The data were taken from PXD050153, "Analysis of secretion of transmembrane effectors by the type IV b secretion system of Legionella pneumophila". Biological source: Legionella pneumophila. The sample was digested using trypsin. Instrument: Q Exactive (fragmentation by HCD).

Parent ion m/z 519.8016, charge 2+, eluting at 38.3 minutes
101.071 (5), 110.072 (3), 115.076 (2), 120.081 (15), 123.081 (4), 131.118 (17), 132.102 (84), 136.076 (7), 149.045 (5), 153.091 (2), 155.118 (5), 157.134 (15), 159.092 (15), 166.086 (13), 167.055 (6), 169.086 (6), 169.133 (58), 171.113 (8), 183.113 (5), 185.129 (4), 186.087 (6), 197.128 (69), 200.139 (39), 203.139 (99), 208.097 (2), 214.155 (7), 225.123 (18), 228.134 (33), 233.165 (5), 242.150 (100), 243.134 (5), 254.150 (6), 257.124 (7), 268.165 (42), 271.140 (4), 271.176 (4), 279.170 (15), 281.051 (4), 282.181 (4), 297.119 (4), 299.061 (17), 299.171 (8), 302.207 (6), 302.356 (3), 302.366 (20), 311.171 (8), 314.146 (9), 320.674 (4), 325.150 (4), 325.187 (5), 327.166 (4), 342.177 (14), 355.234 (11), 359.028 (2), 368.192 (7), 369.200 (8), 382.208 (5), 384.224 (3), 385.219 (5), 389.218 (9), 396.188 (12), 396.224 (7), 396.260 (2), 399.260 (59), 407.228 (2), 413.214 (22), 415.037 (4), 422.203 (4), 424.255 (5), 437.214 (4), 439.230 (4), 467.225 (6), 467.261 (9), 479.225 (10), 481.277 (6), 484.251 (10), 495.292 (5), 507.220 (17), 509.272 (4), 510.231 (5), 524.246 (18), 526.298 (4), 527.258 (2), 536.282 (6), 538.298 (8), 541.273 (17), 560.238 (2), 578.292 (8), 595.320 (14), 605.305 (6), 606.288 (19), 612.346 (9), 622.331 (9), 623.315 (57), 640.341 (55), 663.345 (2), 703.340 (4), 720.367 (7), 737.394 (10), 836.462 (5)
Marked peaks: [(132.102, "y(1)"), (203.139, "y(2)"), (302.207, "y(3)"), (399.260, "y(4)"), (228.134, "b(2)"), (342.177, "b(3)"), (413.214, "b(4)"), (484.251, "b(5)"), (541.273, "b(6)"), (640.341, "b(7)"), (737.394, "b(8)"), (836.462, "b(9)"), (185.129, "y(2)-H2O"), (325.150, "b(3)-NH3"), (396.188, "b(4)-NH3"), (467.225, "b(5)-NH3"), (524.246, "b(6)-NH3"), (622.331, "b(7)-H2O"), (623.315, "b(7)-NH3"), (720.367, "b(8)-NH3"), (200.139, "a(2)"), (385.219, "a(4)"), (612.346, "a(7)"), (169.133, "int(VP-CO)"), (171.113, "int(VA)"), (186.087, "int(NA)"), (197.128, "int(VP)"), (254.150, "int(GVP)"), (257.124, "int(NAA)"), (268.165, "int(PVA)"), (299.171, "int(LNA)"), (314.146, "int(NAAG)"), (325.187, "int(AGVP)")]
Sequence: NLNAAGVPVAL
Probability: 0.99
Not ruled out: none found
Mods: none
Calculated mass: 1037.5869 Da
Explained intensity: 59%
Bond coverage: 9 of 10
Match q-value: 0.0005
Measured neutral mass: 1037.589 Da